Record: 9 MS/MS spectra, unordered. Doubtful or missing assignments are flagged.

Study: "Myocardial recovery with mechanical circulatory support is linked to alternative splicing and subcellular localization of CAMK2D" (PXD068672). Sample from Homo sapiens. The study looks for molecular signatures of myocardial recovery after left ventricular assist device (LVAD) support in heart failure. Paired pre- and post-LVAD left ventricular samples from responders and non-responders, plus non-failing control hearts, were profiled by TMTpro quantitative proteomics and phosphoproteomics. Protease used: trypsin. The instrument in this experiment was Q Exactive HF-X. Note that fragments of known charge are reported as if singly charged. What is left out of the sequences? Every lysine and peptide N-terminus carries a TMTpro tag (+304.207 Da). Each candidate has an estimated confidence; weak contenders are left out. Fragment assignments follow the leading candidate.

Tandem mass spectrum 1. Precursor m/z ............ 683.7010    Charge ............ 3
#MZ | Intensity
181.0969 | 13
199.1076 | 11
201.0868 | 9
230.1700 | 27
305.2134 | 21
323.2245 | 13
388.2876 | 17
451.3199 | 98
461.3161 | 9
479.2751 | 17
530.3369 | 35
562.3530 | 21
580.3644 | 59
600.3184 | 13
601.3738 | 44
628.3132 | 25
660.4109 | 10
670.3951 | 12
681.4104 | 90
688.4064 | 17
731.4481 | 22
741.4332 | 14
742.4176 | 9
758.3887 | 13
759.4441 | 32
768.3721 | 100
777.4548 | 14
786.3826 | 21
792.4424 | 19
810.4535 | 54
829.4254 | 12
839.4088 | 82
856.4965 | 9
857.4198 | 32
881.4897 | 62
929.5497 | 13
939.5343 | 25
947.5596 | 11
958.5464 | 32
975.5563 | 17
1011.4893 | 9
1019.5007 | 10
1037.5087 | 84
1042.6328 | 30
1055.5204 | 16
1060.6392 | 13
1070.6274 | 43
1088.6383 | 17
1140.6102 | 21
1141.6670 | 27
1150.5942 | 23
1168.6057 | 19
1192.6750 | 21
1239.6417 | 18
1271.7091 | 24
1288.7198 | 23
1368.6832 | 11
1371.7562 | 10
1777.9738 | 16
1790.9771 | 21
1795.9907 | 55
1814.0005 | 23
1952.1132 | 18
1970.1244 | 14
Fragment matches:
- y1 +K, 451.3199
- y2 +E, 580.3644
- y3 +T, 681.4104
- y4 +E, 810.4535
- y5 +A, 881.4897
- y8 +PTL, 1192.6750
- b1 +R, 461.3161
- b2 +S(+79.97), 628.3132
- b4 +AS, 786.3826
- b5 +A, 857.4198
- b7 +PT, 1055.5204
- b8 +L, 1168.6057
- b9 +A, 1239.6417
- b10 +E, 1368.6832
- y2-H2O, 562.3530
- y4-H2O, 792.4424
- b2-H3PO4, 530.3369
- b3-H3PO4, 601.3738
- b4-H3PO4, 688.4064
- b4-H2O, 768.3721
- b5-H3PO4, 759.4441
- b5-H2O, 839.4088
- b6-H3PO4, 856.4965
- b7-H2O, 1037.5087
- b7-H3PO4^2, 479.2751
- b8-H3PO4, 1070.6274
- b8-H2O, 1150.5942
- b9-H3PO4, 1141.6670
- b11-H3PO4, 1371.7562
- a2, 600.3184
- a4, 758.3887
- a5, 829.4254
- a8, 1140.6102
- internal PT-H2O, 181.0969
- internal PT, 199.1076
- internal AE, 201.0868
- whole tag, 305.2134
First choice: RS(+79.97)ASAPTLAETEK - confident
Formula: C72[13C]14H148N19[15N]4O31P
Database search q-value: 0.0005
From protein: Isoform 2 of Liprin-beta-1 (PPFIBP1, Q86W92-2)
Order not fixed by the main ion series: A3-S4, P6-T7

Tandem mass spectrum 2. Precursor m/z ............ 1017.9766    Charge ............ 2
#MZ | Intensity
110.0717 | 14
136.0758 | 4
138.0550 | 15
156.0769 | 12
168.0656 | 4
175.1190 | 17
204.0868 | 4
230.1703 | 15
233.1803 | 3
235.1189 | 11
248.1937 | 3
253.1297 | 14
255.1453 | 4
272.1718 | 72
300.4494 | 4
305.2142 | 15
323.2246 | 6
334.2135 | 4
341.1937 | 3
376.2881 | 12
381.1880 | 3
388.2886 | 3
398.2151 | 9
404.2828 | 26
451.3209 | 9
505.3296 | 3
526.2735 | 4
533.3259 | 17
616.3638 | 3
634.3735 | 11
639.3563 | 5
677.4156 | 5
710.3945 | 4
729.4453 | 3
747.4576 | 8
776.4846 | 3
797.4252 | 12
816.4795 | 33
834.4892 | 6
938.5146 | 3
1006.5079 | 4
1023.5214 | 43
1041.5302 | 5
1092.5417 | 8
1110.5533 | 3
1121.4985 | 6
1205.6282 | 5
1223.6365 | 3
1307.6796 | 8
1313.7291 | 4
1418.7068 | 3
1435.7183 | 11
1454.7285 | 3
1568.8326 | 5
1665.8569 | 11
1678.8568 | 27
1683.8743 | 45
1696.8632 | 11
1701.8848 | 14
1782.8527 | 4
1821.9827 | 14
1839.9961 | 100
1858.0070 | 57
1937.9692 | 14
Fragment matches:
- y1 +R, 175.1190
- y2 +P, 272.1718
- y10, 1121.4985
- b1 +V, 404.2828
- b2 +E, 533.3259
- b3 +T, 634.3735
- b4 +L, 747.4576
- y2-NH3, 255.1453
- y3-H3PO4, 341.1937
- y4-H3PO4, 398.2151
- y5-H3PO4, 526.2735
- y6-H3PO4, 639.3563
- y7-H3PO4, 710.3945
- y8-H3PO4, 797.4252
- y10-H3PO4, 1023.5214
- b3-H2O, 616.3638
- b4-H2O, 729.4453
- b5-H3PO4, 816.4795
- b10-H3PO4, 1313.7291
- a1, 376.2881
- a2, 505.3296
- whole tag, 305.2142
First choice: VETLS(+79.97)PESALQGS(+79.97)PR - fairly confident
Formula: C74[13C]7H138N20[15N]2O34P2
From protein: Forkhead box protein C2 (FOXC2, Q99958)
Order not fixed by the main ion series: P6-S13

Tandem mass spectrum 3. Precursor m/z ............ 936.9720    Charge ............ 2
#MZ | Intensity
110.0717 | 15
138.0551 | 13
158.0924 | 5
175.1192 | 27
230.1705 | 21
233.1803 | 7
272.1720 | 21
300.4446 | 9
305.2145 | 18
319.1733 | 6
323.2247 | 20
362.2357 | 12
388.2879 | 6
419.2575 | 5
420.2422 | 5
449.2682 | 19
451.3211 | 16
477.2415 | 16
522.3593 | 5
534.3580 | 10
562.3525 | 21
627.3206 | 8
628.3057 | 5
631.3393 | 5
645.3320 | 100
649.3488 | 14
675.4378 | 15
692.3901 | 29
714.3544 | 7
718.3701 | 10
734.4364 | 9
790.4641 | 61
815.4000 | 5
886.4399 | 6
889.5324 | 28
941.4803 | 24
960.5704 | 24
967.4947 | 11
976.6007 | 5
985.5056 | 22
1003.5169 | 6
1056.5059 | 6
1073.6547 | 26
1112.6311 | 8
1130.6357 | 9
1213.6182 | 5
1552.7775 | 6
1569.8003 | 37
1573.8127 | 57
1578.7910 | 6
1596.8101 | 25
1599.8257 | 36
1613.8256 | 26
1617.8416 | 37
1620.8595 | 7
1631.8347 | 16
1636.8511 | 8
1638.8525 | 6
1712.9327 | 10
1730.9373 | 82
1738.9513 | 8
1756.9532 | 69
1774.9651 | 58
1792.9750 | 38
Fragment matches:
- y1 +R, 175.1192
- y3 +SG, 319.1733
- y5 +GT, 477.2415
- y7 +PA, 645.3320
- b1 +G, 362.2357
- b2 +S, 449.2682
- b3 +L, 562.3525
- b4 +L, 675.4378
- b5 +D, 790.4641
- b6 +V, 889.5324
- b7 +A, 960.5704
- y1-NH3, 158.0924
- y7-H2O, 627.3206
- y7-NH3, 628.3057
- y8-H3PO4, 714.3544
- y9-H3PO4, 815.4000
- y10-H3PO4, 886.4399
- y11-H3PO4, 985.5056
- y13-H3PO4, 1213.6182
- b9-H3PO4, 1130.6357
- a3, 534.3580
- whole tag, 305.2145
First choice: GSLLDVATS(+79.97)PAGTSGR - confident
Formula: C69[13C]7H131N20[15N]2O30P
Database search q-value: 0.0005
From protein: Cardiac-enriched FHL2-interacting protein (CEFIP, Q711Q0)
Order not fixed by the main ion series: T8-S9, P10-A11, G12-T13, S14-G15

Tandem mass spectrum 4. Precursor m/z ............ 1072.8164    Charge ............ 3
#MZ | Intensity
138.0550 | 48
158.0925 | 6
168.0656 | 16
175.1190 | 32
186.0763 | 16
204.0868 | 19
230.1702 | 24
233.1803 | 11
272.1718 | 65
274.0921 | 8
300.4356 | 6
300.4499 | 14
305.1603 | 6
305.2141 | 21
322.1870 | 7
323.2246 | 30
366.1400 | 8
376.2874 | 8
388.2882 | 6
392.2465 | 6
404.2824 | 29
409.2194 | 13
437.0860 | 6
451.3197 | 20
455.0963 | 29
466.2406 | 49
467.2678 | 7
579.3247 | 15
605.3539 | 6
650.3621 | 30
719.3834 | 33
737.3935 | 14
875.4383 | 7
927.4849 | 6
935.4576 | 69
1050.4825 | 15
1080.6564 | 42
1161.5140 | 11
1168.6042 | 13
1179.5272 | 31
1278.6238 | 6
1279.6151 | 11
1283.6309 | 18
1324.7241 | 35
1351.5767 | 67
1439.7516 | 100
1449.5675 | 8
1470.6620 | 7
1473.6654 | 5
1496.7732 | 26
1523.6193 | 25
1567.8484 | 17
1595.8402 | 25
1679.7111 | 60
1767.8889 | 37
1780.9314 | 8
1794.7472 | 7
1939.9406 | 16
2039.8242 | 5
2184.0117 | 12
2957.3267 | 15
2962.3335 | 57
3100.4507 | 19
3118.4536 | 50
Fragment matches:
- y1 +R, 175.1190
- y2 +F, 322.1870
- y3 +S, 409.2194
- y4 +G, 466.2406
- y5 +I, 579.3247
- y6 +A, 650.3621
- b1 +V, 404.2824
- b4 +KED, 1080.6564
- b5^2 +E, 605.3539
- b6 +D, 1324.7241
- b7 +D, 1439.7516
- b8 +G, 1496.7732
- b9 +V, 1595.8402
- b11 +GD, 1767.8889
- b13 +GD, 1939.9406
- b15 +ED, 2184.0117
- y1-NH3, 158.0925
- y2-NH3, 305.1603
- y7-H3PO4, 719.3834
- y9-H3PO4, 935.4576
- y10-H3PO4, 1050.4825
- y11-H3PO4, 1179.5272
- y13-H3PO4, 1351.5767
- y15-H3PO4, 1523.6193
- y17-H3PO4, 1679.7111
- y18-H3PO4, 1794.7472
- b11-H2O^2, 875.4383
- a1, 376.2874
- a9, 1567.8484
- whole tag, 305.2141
First choice: VKEDEDDGVGDGDEDTDS(+79.97)AIGSFR - tentative; or VKEDEDDGVGDGDEDT(+79.97)DSAIGSFR - tentative
These differ only in where the modification sits.
From protein: Serine/threonine/tyrosine-interacting-like protein 2 (STYXL2, Q5VZP5)

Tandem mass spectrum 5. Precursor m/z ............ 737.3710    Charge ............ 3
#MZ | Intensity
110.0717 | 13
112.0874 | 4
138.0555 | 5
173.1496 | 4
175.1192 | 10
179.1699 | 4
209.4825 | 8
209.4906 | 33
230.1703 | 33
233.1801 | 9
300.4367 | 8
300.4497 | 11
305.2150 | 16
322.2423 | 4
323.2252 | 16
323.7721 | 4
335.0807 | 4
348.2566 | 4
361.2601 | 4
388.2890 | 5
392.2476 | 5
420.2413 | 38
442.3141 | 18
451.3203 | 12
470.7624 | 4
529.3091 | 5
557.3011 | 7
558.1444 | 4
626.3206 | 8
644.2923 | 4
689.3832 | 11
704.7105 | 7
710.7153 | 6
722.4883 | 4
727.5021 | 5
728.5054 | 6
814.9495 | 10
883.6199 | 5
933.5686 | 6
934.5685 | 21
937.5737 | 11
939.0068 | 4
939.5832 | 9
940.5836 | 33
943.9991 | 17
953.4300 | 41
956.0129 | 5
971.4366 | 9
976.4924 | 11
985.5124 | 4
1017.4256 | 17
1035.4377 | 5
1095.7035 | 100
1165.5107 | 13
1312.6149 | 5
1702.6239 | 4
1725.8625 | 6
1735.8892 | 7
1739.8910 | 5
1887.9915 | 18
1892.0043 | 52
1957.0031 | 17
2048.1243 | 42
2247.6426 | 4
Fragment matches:
- y1 +K, 451.3203
- y2 +K, 883.6199
- y2^2, 442.3141
- y4 +PD, 1095.7035
- b1 +D, 420.2413
- b2 +H, 557.3011
- b3-H3PO4, 626.3206
- b6-H3PO4, 1017.4256
- a1, 392.2476
- a2, 529.3091
- prec-H3PO4^3, 704.7105
- Imm-H, 110.0717
- whole tag, 305.2150
First choice: DHS(+79.97)M(+15.99)EDPDKK - confident
Formula: C72[13C]21H152N17[15N]6O33PS
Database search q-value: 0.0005
From protein: (E3-independent) E2 ubiquitin-conjugating enzyme (UBE2O, Q9C0C9)
Order not fixed by the main ion series: S3-D6, P7-D8

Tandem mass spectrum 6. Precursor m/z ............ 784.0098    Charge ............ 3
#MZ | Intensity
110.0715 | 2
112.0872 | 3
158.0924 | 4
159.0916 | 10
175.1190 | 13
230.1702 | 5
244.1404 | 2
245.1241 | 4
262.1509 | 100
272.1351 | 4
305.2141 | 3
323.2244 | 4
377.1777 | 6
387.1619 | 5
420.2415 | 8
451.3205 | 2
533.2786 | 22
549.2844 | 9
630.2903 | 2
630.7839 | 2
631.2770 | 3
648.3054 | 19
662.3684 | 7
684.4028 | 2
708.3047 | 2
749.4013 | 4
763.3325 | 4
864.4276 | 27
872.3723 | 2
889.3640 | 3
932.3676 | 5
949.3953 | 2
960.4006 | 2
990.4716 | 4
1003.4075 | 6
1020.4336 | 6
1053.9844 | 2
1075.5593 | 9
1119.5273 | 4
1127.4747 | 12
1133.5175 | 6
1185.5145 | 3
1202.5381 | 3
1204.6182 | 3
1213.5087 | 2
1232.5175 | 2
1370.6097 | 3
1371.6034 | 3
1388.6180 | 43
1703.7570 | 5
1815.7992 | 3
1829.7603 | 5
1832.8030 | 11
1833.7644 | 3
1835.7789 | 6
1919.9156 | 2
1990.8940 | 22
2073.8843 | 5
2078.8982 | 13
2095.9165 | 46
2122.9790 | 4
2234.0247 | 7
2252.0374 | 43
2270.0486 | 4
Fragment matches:
- y1 +R, 175.1190
- y2 +S, 262.1509
- y3 +D, 377.1777
- y4 +R, 533.2786
- y5 +D, 648.3054
- y6 +D, 763.3325
- y8 +GE, 949.3953
- y9 +A, 1020.4336
- y10 +L, 1133.5175
- b1 +D, 420.2415
- b2 +E, 549.2844
- b3 +L, 662.3684
- b4 +S, 749.4013
- b5 +D, 864.4276
- y1-NH3, 158.0924
- y2-H2O, 244.1404
- y2-NH3, 245.1241
- y5-H2O, 630.2903
- y5-NH3, 631.2770
- y8-NH3, 932.3676
- y9-NH3, 1003.4075
- y11-H3PO4, 1202.5381
- y12-H3PO4, 1388.6180
- y15-H3PO4, 1703.7570
- y16-H3PO4, 1832.8030
- b7-H3PO4, 1119.5273
- b15-H3PO4, 1990.8940
- internal DR, 272.1351
- internal DDR, 387.1619
- Imm-R-NH3, 112.0872
- Imm-W, 159.0916
- whole tag, 305.2141
First choice: DELSDWS(+79.97)LAGEDDRDSR - confident
Formula: C87[13C]7H146N25[15N]2O41P
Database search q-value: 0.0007
From protein: RNA-binding protein FXR1 (FXR1, P51114)
Order not fixed by the main ion series: W6-S7, G10-E11

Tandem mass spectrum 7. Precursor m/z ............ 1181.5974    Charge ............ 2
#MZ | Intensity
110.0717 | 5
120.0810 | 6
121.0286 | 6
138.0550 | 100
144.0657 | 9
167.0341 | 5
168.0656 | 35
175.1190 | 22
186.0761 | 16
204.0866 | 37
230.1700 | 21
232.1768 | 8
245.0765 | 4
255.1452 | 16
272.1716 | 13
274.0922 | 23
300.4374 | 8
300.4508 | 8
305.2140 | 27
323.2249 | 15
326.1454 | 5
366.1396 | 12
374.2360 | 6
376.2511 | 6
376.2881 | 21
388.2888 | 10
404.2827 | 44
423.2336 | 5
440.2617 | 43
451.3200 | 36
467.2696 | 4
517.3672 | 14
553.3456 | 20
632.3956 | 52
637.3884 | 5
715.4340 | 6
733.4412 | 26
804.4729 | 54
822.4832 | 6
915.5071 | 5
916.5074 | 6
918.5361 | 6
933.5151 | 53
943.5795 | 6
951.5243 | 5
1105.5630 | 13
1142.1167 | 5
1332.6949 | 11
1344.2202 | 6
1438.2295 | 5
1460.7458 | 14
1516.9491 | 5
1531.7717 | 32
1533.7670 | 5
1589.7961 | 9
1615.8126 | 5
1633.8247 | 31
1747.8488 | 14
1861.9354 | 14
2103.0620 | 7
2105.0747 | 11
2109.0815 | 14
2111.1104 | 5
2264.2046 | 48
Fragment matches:
- y1 +R, 175.1190
- y2 +P, 272.1716
- y4 +PA, 440.2617
- y5 +L, 553.3456
- b1 +V, 404.2827
- b2 +L, 517.3672
- b3 +D, 632.3956
- b4 +T, 733.4412
- b6 +PL, 943.5795
- b11, 1460.7458
- y2-NH3, 255.1452
- y4-NH3, 423.2336
- y8-H3PO4, 804.4729
- y9-H3PO4, 933.5151
- y11-H3PO4, 1105.5630
- y15-H3PO4, 1531.7717
- y17-H3PO4, 1747.8488
- b4-H2O, 715.4340
- a1, 376.2881
- internal DE, 245.0765
- internal AT(+79.97)L, 366.1396
- whole tag, 305.2140
First choice: VLDTPLSEGDEPAT(+79.97)LPAPR - fairly confident
Formula: C94[13C]7H166N23[15N]2O37P
From protein: Isoform 2 of Spectrin beta chain, erythrocytic (SPTB, P11277-2)
Order not fixed by the main ion series: P5-L6, S7-E11, P12-T14, P16-A17

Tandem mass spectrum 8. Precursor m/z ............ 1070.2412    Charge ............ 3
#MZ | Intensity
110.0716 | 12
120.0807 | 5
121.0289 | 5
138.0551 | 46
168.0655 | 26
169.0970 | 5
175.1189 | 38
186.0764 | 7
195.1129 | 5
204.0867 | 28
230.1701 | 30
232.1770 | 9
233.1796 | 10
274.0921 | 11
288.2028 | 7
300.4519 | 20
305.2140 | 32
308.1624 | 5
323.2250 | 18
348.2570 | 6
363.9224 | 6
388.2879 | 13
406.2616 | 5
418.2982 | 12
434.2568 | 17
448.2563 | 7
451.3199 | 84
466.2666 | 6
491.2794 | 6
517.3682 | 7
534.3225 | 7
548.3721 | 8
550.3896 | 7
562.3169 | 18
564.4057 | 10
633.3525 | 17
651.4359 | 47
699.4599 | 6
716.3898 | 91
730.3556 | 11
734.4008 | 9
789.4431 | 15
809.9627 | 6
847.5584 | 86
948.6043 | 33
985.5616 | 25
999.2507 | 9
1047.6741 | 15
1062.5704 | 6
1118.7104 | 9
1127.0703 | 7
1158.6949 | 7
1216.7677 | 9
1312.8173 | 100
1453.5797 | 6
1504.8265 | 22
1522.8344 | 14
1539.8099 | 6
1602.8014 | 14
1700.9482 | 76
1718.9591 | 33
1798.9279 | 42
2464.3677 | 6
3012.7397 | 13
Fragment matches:
- y1 +K, 451.3199
- y2 +L, 564.4057
- y3 +S, 651.4359
- y5 +PV, 847.5584
- y6 +T, 948.6043
- y7 +V, 1047.6741
- y8 +A, 1118.7104
- y10 +PP, 1312.8173
- b1 +E, 434.2568
- b2 +G, 491.2794
- b3 +A, 562.3169
- b4 +A, 633.3525
- b5 +T, 734.4008
- b10, 1602.8014
- b5-H2O, 716.3898
- b10-H3PO4, 1504.8265
- b12-H3PO4, 1798.9279
- a1, 406.2616
- a3, 534.3225
- internal PA, 169.0970
- internal PP, 195.1129
- internal PPAVT, 466.2666
- whole tag, 305.2140
First choice: EGAATPS(+79.97)KGDLT(+79.97)PPAVTPVSLK - leaning; or EGAAT(+79.97)PSKGDLT(+79.97)PPAVTPVSLK - doubtful
These differ only in where the modification sits.
From protein: Nascent polypeptide-associated complex subunit alpha, muscle-specific form (NACA, E9PAV3)

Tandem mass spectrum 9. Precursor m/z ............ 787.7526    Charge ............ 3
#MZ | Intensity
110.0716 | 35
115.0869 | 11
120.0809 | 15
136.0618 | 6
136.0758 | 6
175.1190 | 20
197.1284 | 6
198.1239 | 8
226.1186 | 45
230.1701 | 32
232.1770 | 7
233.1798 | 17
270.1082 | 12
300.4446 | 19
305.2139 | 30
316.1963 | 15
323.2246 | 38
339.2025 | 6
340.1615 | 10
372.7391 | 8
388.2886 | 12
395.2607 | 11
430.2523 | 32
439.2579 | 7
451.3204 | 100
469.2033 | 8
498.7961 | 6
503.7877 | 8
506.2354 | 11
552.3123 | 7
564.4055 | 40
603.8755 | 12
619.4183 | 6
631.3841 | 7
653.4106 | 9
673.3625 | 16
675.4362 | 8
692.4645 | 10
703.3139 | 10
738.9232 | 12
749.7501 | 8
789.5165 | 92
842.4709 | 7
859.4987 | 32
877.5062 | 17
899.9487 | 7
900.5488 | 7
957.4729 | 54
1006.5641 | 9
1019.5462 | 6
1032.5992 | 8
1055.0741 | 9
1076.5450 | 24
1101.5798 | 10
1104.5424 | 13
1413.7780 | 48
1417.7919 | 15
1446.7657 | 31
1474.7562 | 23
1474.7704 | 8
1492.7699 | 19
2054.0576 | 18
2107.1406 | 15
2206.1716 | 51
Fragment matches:
- y1 +K, 451.3204
- y2 +I, 564.4055
- y3 +Q, 692.4645
- y4 +P, 789.5165
- y4^2, 395.2607
- y6 +NE, 1032.5992
- b5, 957.4729
- b6 +F, 1104.5424
- y3-NH3, 675.4362
- y5-H2O, 900.5488
- b3-H3PO4, 631.3841
- b3-H3PO4^2, 316.1963
- b4-H3PO4^2, 372.7391
- b5-H3PO4, 859.4987
- b5-H3PO4^2, 430.2523
- b6-H3PO4, 1006.5641
- b6-H3PO4^2, 503.7877
- b7-H3PO4^2, 552.3123
- b9-H3PO4^2, 673.3625
- b10-H3PO4, 1474.7562
- a6, 1076.5450
- internal PQ-CO, 198.1239
- internal PQ, 226.1186
- internal PQI, 339.2025
- internal PQN, 340.1615
- internal PQNE, 469.2033
- Imm-F, 120.0809
- whole tag, 305.2139
First choice: TRS(+79.97)LDFPQNEPQIK - fairly confident; or T(+79.97)RSLDFPQNEPQIK - doubtful
These differ only in where the modification sits.
Formula: C89[13C]14H168N23[15N]4O33P
From protein: Serum response factor-binding protein 1 (SRFBP1, Q8NEF9)
Order not fixed by the main ion series: T1-D5, P7-Q8, N9-E10